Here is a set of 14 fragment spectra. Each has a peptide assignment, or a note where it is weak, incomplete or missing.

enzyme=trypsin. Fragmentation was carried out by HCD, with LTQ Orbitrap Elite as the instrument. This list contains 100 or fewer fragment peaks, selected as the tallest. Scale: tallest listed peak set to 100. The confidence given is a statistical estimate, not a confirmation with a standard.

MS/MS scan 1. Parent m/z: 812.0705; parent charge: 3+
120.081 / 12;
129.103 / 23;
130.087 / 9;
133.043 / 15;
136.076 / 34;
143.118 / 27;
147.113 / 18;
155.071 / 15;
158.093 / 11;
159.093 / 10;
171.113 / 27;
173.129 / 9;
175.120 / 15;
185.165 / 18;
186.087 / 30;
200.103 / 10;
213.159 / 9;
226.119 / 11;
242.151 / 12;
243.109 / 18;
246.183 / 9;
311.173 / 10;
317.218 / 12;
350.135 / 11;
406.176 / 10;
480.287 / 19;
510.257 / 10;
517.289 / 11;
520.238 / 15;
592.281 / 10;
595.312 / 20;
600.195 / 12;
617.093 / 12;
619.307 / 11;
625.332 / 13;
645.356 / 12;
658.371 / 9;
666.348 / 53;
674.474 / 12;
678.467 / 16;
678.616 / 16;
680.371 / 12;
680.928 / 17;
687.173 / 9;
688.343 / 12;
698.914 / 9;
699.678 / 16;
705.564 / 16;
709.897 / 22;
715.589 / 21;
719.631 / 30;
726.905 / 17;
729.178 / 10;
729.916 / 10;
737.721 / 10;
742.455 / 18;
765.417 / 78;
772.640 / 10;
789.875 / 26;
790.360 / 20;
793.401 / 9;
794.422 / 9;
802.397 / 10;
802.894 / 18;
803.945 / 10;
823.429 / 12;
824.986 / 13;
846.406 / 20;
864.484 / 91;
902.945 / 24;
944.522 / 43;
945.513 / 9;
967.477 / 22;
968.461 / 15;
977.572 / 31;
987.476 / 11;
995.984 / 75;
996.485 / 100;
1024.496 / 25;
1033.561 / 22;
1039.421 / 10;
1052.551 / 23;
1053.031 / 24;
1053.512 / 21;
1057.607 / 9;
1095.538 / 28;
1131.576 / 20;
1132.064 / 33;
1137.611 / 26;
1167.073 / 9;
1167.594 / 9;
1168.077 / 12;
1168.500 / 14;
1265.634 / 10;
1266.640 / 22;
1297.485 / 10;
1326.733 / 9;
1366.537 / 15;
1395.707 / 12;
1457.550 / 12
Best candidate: VAASLGELLTNQATNPNEDYRR isolated at M+2 [80%]
Assignments:
136.076,imm Y
143.118,a2
158.093,y1-NH3
171.113,b2
175.120,y1
242.151,b3
311.173,b4-H2O
592.281,y4-NH3
789.875,y13++
846.406,y14++
902.945,y15++
967.477,y16++
987.476,y17-NH3++
995.984,y17++
996.485,y17++ iso1
1052.551,b11-NH3
1131.576,y20++
1167.073,y21++

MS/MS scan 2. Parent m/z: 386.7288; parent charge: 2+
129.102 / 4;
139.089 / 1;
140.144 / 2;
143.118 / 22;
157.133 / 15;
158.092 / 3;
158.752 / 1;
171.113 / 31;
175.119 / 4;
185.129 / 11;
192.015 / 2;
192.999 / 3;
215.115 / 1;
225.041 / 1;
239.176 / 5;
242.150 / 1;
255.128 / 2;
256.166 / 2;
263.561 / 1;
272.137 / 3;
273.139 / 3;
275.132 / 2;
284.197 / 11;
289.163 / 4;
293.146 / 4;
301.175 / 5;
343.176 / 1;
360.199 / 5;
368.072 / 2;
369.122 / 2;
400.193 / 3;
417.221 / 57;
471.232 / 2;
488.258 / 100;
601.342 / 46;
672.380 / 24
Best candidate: VALGQAGR isolated at M+1 [95%]
Mods: none
Calculated mass: 770.4399 Da
Assignments:
143.118,a2
157.133,int. AL-CO
158.092,y1-NH3
171.113,b2
175.119,y1
185.129,int. AL
215.115,y2-NH3
242.150,int. ALG
284.197,b3
301.175,y6++
471.232,y5-NH3
488.258,y5
601.342,y6
672.380,y7

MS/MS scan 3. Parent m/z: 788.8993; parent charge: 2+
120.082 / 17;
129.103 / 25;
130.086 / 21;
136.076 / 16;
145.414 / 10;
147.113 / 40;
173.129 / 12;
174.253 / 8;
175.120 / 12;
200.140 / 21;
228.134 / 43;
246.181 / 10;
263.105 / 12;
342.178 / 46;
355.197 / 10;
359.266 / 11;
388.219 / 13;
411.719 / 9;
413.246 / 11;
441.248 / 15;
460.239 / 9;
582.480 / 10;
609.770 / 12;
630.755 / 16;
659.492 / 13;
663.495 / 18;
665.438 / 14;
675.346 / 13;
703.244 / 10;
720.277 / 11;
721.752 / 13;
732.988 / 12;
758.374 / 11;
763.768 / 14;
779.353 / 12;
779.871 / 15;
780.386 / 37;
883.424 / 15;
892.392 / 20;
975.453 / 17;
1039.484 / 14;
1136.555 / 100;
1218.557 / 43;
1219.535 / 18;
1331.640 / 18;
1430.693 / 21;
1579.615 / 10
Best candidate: NLNVPGVGSDQDLVK + a sodium ion in place of a proton (+21.982 Da) (site open) [90%]
Assignments:
129.103,y1-H2O
130.086,y1-NH3
147.113,y1
200.140,a2
228.134,b2
246.181,y2
342.178,b3
359.266,y3
441.248,b4
675.346,y13++
780.386,precursor-NH3++
883.424,y8
975.453,b10
1136.555,y11
1218.557,b12
1331.640,b13
1430.693,b14

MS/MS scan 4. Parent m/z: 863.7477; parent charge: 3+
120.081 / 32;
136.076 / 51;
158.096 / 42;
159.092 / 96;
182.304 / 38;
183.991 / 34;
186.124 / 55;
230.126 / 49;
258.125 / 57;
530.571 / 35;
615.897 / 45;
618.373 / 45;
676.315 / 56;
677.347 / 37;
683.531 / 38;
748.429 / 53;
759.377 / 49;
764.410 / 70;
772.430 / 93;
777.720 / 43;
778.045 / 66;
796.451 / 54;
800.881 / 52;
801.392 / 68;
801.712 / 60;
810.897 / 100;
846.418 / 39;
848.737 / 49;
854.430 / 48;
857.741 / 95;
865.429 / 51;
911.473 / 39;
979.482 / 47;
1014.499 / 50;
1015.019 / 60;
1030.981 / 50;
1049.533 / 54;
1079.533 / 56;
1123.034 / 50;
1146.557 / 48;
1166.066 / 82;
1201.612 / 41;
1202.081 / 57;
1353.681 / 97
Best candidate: WASSEALDKHN(deam)ETAHFQQFVSR [60%]
Assignments:
120.081,imm F
158.096,y1-NH3
159.092,imm W
230.126,a2
258.125,b2
676.315,b12-H2O++
764.410,y6
778.045,y20+++
801.392,y13++
857.741,precursor-H2O+++
865.429,y14++
911.473,y7
979.482,y16++
1015.019,y17++
1079.533,y18++
1123.034,y19++
1202.081,y21++

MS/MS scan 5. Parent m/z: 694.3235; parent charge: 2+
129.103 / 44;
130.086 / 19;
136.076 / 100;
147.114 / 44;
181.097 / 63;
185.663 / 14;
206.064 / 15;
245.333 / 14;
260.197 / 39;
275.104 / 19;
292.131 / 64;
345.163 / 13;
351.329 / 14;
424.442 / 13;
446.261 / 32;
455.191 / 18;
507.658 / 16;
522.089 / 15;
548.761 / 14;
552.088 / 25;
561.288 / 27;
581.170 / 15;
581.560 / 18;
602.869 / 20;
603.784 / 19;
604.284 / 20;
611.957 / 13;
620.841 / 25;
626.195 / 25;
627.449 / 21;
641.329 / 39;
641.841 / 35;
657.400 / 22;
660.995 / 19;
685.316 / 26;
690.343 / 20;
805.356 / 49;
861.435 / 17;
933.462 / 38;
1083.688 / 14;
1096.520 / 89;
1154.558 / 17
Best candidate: YQYKDEN(deam)GELK [99%]
Mods: deamidation on N7
Calculated mass: 1386.6303 Da
Assignments:
129.103,y1-H2O
130.086,y1-NH3
136.076,imm Y
147.114,y1
260.197,y2
275.104,b2-NH3
292.131,b2
446.261,y4
455.191,b3
548.761,y9++
561.288,y5
603.784,y10-H2O++
604.284,y10-NH3++
685.316,precursor-H2O++
690.343,y6
805.356,y7
933.462,y8
1096.520,y9

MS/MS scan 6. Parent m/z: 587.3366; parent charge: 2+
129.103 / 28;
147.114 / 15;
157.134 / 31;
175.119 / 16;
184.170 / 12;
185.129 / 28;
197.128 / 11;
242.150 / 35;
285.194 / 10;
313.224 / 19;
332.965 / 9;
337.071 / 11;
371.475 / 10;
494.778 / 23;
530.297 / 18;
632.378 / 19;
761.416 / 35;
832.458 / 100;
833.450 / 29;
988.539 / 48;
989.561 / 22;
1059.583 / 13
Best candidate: LAGVAESEIRK isolated at M+1 [99%]
Mods: none
Calculated mass: 1171.6561 Da
Assignments:
129.103,y1-H2O
147.114,y1
157.134,a2
185.129,b2
242.150,b3
494.778,y9++
530.297,y10++
632.378,y5
761.416,y6
832.458,y7
988.539,y9
1059.583,y10

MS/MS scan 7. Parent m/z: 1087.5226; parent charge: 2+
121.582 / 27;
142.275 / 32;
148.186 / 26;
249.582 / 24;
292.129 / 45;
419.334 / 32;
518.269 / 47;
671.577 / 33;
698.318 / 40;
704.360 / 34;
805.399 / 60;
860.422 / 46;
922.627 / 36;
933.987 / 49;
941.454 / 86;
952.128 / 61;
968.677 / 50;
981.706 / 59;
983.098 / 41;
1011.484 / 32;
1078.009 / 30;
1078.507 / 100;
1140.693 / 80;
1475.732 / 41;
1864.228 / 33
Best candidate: YQYKDENGELKTWTGQGR isolated at M+1 [90%]
Mods: none
Calculated mass: 2172.0236 Da
Assignments:
292.129,b2
518.269,y5
698.318,b5
704.360,y6
805.399,y7
941.454,y16++
1078.009,precursor-H2O++
1078.507,precursor-NH3++
1475.732,y13

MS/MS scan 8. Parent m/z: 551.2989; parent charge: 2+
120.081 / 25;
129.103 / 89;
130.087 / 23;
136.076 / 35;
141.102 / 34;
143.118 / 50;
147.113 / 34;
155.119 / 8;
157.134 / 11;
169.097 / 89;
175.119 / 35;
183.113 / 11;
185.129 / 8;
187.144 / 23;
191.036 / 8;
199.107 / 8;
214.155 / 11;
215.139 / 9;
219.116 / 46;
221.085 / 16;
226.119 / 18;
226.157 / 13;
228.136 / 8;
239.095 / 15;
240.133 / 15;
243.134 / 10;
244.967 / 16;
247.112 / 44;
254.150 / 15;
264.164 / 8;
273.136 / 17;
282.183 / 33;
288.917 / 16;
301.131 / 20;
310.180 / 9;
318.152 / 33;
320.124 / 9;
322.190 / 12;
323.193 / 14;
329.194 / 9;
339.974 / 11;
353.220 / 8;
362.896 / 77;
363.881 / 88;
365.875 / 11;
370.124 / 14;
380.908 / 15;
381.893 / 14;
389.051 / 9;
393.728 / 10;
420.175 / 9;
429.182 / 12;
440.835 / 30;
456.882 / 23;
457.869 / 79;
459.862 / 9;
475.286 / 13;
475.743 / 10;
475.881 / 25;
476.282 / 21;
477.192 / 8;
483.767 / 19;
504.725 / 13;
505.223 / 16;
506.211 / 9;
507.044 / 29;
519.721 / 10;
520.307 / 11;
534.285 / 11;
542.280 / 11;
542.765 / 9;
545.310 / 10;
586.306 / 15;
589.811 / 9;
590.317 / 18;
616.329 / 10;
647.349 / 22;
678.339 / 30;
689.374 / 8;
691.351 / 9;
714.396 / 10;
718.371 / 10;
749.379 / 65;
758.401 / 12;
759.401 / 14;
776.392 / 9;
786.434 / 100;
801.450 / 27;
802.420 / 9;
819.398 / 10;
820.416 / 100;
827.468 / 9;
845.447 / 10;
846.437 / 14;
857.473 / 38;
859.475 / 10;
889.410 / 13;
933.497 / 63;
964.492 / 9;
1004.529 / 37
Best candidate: PAIAASDSITR [99%]
Mods: none
Calculated mass: 1100.5826 Da
Assignments:
141.102,a2
169.097,b2
175.119,y1
282.183,b3
353.220,b4
476.282,y4
678.339,y6
749.379,y7
820.416,y8
933.497,y9
1004.529,y10

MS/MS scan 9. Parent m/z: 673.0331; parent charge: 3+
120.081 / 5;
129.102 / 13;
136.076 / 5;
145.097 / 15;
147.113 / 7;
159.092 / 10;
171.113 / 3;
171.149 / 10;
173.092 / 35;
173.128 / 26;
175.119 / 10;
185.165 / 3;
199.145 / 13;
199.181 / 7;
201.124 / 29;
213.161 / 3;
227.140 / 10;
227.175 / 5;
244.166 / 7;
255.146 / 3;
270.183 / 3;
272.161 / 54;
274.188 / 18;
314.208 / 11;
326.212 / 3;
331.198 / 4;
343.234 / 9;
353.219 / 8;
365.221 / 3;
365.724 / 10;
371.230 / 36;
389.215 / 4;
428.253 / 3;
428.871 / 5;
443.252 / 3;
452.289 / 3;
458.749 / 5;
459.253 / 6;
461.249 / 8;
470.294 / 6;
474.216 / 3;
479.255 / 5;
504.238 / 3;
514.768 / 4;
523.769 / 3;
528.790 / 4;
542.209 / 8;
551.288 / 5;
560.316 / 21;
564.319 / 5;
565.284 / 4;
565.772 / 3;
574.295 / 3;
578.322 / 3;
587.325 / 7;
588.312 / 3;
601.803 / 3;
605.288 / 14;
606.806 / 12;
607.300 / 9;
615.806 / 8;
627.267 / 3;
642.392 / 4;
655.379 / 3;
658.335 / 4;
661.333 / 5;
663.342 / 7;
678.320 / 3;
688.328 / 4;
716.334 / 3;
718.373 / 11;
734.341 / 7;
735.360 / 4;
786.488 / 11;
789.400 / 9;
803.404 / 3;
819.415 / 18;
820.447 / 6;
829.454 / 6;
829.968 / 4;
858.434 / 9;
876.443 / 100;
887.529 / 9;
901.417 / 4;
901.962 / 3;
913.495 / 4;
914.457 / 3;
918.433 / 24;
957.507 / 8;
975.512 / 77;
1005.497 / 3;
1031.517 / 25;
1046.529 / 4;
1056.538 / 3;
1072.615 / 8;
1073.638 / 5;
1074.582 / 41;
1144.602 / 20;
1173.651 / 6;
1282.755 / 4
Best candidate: TAWHTHPLGQTLIVTQGR isolated at M+1 [99%]
Mods: none
Calculated mass: 2015.0701 Da
Assignments:
145.097,a2
159.092,imm W
173.092,b2
175.119,y1
461.249,y4
560.316,y5
565.284,b10++
606.806,b11-H2O++
607.300,b11-NH3++
615.806,b11++
663.342,b12-H2O++
716.334,b6-H2O
734.341,b6
786.488,y7
820.447,b15-NH3++
829.454,y15++
887.529,y8
913.495,y16-H2O++
1072.615,y10
1282.755,y12

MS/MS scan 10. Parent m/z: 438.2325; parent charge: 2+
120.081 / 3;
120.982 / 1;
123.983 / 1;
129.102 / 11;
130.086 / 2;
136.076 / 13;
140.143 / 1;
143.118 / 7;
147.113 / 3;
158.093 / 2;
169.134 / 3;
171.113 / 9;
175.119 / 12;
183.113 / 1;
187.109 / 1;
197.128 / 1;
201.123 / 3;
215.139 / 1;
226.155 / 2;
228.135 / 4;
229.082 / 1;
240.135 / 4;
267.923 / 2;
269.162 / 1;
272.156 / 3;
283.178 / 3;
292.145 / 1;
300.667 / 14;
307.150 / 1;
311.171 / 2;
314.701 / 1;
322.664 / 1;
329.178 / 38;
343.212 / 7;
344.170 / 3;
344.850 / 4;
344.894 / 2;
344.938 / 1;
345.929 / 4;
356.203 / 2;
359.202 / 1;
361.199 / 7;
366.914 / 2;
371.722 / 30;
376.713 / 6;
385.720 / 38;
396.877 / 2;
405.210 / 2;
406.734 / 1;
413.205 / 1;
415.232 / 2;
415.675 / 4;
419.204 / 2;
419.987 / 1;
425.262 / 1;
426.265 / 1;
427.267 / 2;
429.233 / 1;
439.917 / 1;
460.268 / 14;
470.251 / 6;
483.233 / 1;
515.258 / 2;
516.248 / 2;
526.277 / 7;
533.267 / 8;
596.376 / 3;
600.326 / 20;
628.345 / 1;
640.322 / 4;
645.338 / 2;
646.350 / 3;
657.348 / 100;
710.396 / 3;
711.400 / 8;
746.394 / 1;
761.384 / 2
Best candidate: (cam)-LGGMVWR [25%]; alternatively LGGM(cam)VWR [15%]
Assignments, assuming the first:
143.118,a1
158.093,y1-NH3
171.113,b1
175.119,y1
228.135,b2
344.170,y2-NH3
361.199,y2
460.268,y3

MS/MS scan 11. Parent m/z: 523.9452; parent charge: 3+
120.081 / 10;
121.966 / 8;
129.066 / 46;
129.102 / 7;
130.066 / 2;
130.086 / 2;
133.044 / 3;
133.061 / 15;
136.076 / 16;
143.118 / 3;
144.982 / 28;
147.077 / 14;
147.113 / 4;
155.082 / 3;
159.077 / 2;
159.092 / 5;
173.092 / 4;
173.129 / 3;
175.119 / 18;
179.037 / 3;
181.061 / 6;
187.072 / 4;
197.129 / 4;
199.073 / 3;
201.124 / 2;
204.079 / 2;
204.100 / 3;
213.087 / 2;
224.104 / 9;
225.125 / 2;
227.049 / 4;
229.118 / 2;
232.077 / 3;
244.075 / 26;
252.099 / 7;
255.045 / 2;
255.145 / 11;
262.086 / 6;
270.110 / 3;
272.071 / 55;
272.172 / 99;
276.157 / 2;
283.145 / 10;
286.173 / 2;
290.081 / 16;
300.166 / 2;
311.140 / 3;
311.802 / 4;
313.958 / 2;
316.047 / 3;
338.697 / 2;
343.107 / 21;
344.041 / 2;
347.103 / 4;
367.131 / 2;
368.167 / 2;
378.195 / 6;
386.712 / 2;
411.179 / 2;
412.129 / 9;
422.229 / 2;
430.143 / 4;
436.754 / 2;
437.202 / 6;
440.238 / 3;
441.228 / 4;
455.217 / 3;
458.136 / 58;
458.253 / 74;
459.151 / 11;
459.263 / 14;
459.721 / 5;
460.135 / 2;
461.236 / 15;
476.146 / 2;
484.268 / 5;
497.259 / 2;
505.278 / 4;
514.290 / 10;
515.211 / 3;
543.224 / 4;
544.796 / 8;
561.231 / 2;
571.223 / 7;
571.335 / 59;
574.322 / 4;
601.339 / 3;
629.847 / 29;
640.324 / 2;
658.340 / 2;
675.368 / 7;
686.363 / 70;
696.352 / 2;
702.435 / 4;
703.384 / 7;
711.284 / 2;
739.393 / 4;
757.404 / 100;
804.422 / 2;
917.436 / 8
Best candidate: YFGLSEAGAQTIRR isolated at M+1 [35%]; alternatively YFGLSEAGAQTLRR isolated at M+1 [35%]
Assignments, assuming the first:
120.081,imm F
136.076,imm Y
175.119,y1
283.145,a2
311.140,b2
436.754,y8++
544.796,y10++
601.339,y11++
629.847,y12++
703.384,y13++

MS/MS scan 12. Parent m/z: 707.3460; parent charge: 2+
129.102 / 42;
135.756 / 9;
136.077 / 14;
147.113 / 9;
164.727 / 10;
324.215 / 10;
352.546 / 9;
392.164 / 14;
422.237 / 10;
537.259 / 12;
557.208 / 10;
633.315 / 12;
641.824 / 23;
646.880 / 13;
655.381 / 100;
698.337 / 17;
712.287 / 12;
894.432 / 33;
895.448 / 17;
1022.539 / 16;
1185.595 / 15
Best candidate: MPYKGSVNN(deam)GAFK [95%]
Mods: deamidation on N9
Calculated mass: 1412.6758 Da
Assignments:
129.102,y1-H2O
136.077,imm Y
147.113,y1
392.164,b3
422.237,y4
537.259,y5
633.315,y12-NH3++
641.824,y12++
698.337,precursor-H2O++
894.432,y9
1022.539,y10
1185.595,y11

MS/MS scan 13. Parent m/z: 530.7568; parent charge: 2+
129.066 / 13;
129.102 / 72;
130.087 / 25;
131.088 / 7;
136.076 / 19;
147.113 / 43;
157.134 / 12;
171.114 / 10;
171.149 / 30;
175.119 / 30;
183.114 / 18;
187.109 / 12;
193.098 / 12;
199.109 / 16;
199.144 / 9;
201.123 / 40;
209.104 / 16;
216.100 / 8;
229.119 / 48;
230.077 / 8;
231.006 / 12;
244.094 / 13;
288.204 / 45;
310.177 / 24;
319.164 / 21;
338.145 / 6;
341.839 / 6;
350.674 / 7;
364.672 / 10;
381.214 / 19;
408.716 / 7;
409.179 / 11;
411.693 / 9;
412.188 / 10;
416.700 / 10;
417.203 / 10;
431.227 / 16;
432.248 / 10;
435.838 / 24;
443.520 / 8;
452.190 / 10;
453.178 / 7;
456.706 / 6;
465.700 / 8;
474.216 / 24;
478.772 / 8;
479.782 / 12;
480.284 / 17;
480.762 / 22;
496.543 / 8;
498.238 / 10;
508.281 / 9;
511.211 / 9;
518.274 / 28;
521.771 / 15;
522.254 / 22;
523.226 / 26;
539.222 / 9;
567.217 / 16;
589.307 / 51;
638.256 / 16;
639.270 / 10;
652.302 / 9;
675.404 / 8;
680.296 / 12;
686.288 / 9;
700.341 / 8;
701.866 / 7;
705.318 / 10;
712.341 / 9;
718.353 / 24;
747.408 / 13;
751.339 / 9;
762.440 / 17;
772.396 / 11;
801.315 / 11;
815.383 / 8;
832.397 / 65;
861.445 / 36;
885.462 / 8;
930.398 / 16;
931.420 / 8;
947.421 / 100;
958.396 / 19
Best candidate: LDNQ(deam)AHAYK [99%]
Mods: deamidation on Q4
Calculated mass: 1059.4985 Da
Assignments:
129.102,y1-H2O
130.087,y1-NH3
136.076,imm Y
147.113,y1
201.123,a2
229.119,b2
310.177,y2
338.145,int. Q(deam)AH
381.214,y3
416.700,y7++
417.203,y7++ iso1
452.190,int. NQ(deam)AH
465.700,y8-NH3++
474.216,y8++
518.274,y4
589.307,y5
652.302,a6
680.296,b6
718.353,y6
751.339,b7
832.397,y7
930.398,y8-NH3
947.421,y8

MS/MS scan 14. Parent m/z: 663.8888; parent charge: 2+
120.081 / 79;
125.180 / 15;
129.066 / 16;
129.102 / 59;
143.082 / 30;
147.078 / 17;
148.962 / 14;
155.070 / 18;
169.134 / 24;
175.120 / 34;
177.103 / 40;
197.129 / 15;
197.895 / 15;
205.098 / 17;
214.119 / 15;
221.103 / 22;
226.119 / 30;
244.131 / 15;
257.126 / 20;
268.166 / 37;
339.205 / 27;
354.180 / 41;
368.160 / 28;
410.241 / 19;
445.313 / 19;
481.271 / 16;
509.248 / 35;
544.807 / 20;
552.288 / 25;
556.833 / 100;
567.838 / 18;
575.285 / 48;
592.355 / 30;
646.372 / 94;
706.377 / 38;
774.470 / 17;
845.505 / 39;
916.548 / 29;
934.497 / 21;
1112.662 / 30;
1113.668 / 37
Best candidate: AAAPVAAKPGFLGR isolated at M+1 [99%]
Mods: none
Calculated mass: 1324.7616 Da
Assignments:
120.081,imm F
143.082,b2
169.134,int. PV-CO
175.120,y1
177.103,int. GF-CO
197.129,int. PV
205.098,int. GF
214.119,b3
268.166,int. APV
339.205,int. AAPV
410.241,b5
481.271,b6
556.833,y11++
592.355,y12++
646.372,y6
774.470,y7
845.505,y8
916.548,y9
1112.662,y11
1113.668,y11 iso1